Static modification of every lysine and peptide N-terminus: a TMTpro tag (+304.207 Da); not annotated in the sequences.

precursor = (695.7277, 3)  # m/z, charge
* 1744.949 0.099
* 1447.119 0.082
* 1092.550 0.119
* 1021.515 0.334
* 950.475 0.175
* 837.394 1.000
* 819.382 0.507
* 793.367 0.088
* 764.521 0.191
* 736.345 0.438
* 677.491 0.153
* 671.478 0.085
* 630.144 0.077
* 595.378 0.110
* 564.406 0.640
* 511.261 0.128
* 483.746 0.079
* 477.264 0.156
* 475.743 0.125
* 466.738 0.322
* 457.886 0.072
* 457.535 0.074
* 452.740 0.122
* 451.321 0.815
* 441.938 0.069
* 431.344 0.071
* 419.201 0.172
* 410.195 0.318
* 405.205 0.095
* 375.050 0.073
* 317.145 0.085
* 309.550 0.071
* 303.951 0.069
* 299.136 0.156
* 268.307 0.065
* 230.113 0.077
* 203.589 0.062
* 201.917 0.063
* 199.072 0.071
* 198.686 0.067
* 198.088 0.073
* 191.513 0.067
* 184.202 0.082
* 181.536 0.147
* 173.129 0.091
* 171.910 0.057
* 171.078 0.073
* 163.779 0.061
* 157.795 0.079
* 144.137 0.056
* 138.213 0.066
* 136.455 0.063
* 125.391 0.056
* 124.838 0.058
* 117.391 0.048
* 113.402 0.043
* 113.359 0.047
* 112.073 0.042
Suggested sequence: GDSGDTLAATQSLLK
ID confidence: 99%
Calculated monoisotopic mass: 2084.1610 Da
Intensity explained: 55%
Species: Mus musculus
Residues the ladder does not order: G1-D2, S3-D5, T10-Q11
Fragment assignments: 837.394 [b_6], 451.321 [y_1], 564.406 [y_2], 819.382 [b_6-H2O], 736.345 [b_5], 1021.515 [b_8], 764.521 [y_4], 950.475 [b_7], 299.136 [internal-TQS-H2O], 477.264 [b_2], 677.491 [y_3], 1092.550 [b_9], 317.145 [internal-TQS], 230.113 [internal-TQ]

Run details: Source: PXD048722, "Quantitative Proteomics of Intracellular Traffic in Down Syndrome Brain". The sample was taken from Mus musculus. Sample conditions: strain: Ts65Dn x B6C3F1 offspring; material: cerebral cortex synaptic fraction; extract: Triton-insoluble synaptic fraction. The protease used was trypsin. Spectrometer: Orbitrap Fusion.